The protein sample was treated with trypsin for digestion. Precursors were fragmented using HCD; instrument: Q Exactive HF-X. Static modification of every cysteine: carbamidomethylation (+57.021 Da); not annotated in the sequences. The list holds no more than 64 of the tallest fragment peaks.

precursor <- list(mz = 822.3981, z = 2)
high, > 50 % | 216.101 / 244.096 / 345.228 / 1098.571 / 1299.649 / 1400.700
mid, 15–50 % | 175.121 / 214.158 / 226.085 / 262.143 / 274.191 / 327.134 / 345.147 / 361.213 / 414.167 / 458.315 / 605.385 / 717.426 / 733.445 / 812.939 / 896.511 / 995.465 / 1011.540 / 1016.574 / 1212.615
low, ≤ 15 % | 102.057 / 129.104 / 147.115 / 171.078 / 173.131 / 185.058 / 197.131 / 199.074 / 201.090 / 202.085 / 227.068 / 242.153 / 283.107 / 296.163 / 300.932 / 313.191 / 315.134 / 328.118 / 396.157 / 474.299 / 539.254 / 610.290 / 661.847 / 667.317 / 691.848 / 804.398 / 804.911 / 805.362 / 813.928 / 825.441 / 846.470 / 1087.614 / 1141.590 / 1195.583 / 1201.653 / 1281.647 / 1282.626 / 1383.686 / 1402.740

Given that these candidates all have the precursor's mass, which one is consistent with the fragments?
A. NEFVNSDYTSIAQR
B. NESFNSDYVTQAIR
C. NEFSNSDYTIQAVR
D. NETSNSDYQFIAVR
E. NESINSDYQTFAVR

Answer D: NETSNSDYQFIAVR. Totals of matched b and y ions: 3 for A, 3 for B, 5 for C, 14 for D and 5 for E.

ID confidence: 0.99
Peak labels:
- 102.057: E immonium
- 175.121: y_1
- 202.085: internal SN
- 216.101: a_2
- 226.085: b_2-18
- 227.068: b_2-17
- 244.096: b_2
- 274.191: y_2
- 327.134: b_3-18
- 328.118: b_3-17
- 345.147: b_3
- 345.228: y_3
- 414.167: b_4-18
- 458.315: y_4
- 605.385: y_5
- 691.848: y_12-18(2+)
- 733.445: y_6
- 896.511: y_7
- 1011.540: y_8
- 1098.571: y_9
- 1195.583: y_10-17
- 1212.615: y_10
- 1281.647: y_11-18
- 1282.626: y_11-17
- 1299.649: y_11
- 1400.700: y_12
Probably co-isolated: QIAENAGLEGSVIVDK/2 at m/z 821.95, with y_1 147.115, b_2 242.153, y_2 262.143, b_3 313.191, y_3 361.213, y_4 474.299, y_7 717.426, y_8 846.470, y_10 1016.574, y_11 1087.614, y_12 1201.653